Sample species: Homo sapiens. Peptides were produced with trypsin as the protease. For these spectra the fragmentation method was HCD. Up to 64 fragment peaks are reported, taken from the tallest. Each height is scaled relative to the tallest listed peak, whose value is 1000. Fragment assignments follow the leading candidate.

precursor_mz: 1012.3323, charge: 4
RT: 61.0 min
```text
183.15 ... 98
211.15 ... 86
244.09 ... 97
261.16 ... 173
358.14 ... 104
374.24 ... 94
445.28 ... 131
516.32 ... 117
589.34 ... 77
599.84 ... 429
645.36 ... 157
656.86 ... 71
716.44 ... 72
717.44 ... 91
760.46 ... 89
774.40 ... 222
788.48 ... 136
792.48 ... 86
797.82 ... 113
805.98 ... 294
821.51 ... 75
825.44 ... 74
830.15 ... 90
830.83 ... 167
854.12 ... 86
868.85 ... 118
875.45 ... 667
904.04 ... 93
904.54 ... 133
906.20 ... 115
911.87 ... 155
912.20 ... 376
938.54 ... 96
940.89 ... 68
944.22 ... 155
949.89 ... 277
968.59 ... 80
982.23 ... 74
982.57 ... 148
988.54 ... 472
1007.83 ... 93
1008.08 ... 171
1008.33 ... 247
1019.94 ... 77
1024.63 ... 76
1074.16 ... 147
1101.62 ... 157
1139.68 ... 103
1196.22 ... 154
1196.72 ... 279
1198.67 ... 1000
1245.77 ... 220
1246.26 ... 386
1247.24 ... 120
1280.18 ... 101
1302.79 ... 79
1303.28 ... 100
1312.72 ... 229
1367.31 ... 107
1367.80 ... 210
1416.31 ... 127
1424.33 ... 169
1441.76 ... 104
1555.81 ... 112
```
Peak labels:
183.15  PL-CO internal
211.15  PL internal
244.09  NE internal
261.16  y2
358.14  NEN internal
374.24  y3
445.28  y4
516.32  y5
589.34  b6
599.84  y11++
645.36  y6
656.86  y12++
716.44  b20+++
717.44  b7
774.40  y7
797.82  b22+++
805.98  b15++
830.83  b23+++
868.85  b24+++
875.45  y8
904.04  b17++
904.54  b17++ M+1
911.87  b25+++
912.20  b25+++ M+1
949.89  b26+++
982.23  b27+++
982.57  b27+++ M+1
988.54  y9
1007.83  precursor-NH3++++
1008.08  precursor-NH3++++ M+1
1008.33  precursor-NH3++++ M+2
1019.94  b28+++
1024.63  b19++
1074.16  b20++
1101.62  y10
1139.68  b21++
1196.22  b22++
1196.72  b22++ M+1
1198.67  y11
1245.77  b23++
1246.26  b23++ M+1
1302.79  b24++
1312.72  y12
1367.31  b25++
1367.80  b25++ M+1
1424.33  b26++
1441.76  y13
1555.81  y14
Putative peptide: LAGPLHKIITTTNLHPVKIVMLVNENPLLTEEAALNK selected as M+1
Probability correct: 0.90
Elemental formula: C183H310N48O52S
Calculated monoisotopic mass: 4044.2809 Da
Cleavages seen: 21 of 36
Observed mass: 4045.300 Da (M+1 peak)
Order not fixed by the main ion series: L1-H6, I8-H15, P16-V17, K18-I19, N36-K37